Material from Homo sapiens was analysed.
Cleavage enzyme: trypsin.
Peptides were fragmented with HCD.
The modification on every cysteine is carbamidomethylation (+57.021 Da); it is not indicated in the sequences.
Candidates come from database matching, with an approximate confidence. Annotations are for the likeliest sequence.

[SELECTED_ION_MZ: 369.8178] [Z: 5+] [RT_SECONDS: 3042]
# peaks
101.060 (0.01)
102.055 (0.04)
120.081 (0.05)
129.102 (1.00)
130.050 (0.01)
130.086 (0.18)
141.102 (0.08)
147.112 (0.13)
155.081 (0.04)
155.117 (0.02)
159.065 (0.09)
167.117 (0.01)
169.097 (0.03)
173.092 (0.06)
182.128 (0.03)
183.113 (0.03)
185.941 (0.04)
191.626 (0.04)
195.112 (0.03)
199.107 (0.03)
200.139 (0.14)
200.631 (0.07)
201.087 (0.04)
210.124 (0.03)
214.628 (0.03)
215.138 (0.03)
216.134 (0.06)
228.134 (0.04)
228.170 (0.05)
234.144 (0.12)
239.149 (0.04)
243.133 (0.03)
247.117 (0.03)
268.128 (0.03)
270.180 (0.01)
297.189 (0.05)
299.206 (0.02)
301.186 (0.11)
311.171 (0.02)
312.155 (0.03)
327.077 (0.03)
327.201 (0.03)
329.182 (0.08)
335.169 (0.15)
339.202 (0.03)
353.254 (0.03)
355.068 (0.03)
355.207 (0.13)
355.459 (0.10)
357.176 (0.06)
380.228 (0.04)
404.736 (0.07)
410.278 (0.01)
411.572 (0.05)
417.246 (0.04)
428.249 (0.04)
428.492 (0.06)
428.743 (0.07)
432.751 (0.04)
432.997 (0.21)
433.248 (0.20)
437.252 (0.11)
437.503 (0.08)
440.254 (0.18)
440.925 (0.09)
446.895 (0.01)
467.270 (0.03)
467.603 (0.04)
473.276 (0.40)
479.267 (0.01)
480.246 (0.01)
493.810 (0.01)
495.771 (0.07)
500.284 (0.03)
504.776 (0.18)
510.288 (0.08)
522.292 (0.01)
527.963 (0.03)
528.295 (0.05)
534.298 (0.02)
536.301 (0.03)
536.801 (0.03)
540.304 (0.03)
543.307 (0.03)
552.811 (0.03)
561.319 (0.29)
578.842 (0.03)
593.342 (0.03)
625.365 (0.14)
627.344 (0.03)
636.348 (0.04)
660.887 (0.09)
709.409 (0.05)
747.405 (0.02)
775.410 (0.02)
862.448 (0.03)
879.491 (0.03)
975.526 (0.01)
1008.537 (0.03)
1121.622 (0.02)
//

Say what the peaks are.
- 129.102: y1-H2O
- 473.276: y13+++
- 561.319: y10++
- 440.254: y8++
- 504.776: y9++
- 130.086: y1-NH3
- 625.365: y11++
- 147.112: y1
- 234.144: y2
- 660.887: y12++
- 440.925: y12+++
- 141.102: b3-H2O++
- 329.182: KAE internal
- 495.771: y9-H2O++
- 404.736: y7++
- 216.134: y2-H2O
- 120.081: imm. F
- 709.409: y13++
- 297.189: PAK internal
- 228.170: b2
- 102.055: imm. E
- 417.246: y11+++
- 428.249: b4
- 1008.537: y9
- 500.284: b14+++
- 214.628: b4++
- 1121.622: y10
- 299.206: b3
- 311.171: KAE-H2O internal
- 410.278: PAKI internal

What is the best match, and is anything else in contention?
VKAEPAKIEAFRASLSK
Conf.: high, 99%

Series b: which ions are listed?
b2, b3, b4 and b14.

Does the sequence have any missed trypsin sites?
missed=3; after K2, K7 and R12.

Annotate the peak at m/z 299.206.
At m/z 299.206: b3, corresponding to the first 3 residues (VKA), charge 1+.